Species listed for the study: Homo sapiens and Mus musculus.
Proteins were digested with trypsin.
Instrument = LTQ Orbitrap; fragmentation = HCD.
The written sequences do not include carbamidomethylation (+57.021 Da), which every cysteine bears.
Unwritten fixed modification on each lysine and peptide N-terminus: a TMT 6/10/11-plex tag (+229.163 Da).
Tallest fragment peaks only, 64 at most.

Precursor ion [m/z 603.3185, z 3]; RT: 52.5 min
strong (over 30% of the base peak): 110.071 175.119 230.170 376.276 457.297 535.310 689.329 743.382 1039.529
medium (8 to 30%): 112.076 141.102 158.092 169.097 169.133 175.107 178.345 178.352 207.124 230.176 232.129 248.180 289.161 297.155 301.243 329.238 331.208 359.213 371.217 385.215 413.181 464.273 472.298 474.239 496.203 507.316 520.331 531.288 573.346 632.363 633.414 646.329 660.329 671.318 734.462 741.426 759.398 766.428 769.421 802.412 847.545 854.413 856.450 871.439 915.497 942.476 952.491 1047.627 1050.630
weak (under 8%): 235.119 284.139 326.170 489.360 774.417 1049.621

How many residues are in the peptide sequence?
14 residues in total.

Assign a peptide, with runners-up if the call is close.
FSAPHPAQPWEGVR
Match confidence: near certain
Other possibilities: none

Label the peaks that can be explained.
175.119 y1, 331.208 y3, 646.329 y5, 743.382 y6, 871.439 y7, 942.476 y8, 1039.529 y9, 464.273 b2, 535.310 b3, 632.363 b4, 769.421 b5, 385.215 b5(2+), 158.092 y1-17, 854.413 y7-17, 507.316 a3, 741.426 a5, 297.155 int. PAQ, 413.181 int. PWE, 110.071 immonium H, 230.170 whole tag

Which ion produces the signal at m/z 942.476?
m/z 942.476 is due to y8, that is, the last 8 residues (AQPWEGVR), charge 1+.